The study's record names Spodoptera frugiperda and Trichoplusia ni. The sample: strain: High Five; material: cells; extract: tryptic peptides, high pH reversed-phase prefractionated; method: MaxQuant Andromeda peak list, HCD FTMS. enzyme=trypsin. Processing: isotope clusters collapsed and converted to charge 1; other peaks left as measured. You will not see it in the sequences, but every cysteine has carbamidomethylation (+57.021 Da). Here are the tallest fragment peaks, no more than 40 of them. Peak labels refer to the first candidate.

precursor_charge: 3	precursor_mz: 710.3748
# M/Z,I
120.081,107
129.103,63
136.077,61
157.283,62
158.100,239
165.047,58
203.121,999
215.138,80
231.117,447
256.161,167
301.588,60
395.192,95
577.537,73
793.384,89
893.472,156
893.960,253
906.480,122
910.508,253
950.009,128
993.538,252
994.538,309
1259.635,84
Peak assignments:
203.121: a(2)
231.117: b(2)
994.538: y(8) iso1
993.538: y(8)
893.472: y(16)++
950.009: y(17)++
120.081: immonium F
1259.635: y(10)
129.103: y(1)-H2O
Potential peptides:
#1 MVIAAVGVEHEPFVEFVQK (confidence 60%)
Observed mass: 2128.103 Da